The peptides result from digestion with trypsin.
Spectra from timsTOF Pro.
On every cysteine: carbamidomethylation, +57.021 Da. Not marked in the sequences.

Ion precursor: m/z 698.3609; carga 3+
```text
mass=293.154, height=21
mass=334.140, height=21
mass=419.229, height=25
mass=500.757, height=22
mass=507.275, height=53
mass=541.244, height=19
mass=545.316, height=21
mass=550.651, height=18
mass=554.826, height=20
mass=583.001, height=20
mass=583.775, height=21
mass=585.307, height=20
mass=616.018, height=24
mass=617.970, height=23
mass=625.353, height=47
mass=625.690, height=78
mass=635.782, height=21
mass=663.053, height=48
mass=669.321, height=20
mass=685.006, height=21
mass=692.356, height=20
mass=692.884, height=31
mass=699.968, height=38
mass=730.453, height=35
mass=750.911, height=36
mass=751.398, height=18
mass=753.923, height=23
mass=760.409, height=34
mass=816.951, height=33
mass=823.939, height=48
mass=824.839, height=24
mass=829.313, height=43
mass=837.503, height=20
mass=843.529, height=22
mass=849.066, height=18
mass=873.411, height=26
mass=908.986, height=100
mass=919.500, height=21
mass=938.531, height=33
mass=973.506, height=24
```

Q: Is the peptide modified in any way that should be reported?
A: No, there is none to report.

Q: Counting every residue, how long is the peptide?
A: Residue count: 17.

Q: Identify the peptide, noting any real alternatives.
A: FEGIFDFEQHILLVTER
ID confidence: confident, 99%

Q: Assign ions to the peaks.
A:
908.986	y15++
823.939	y13++
730.453	y6
692.884	y11++
973.506	y16++
843.529	y7
334.140	b3
692.356	prec-H2O+++
554.826	y9++

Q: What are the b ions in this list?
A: b3.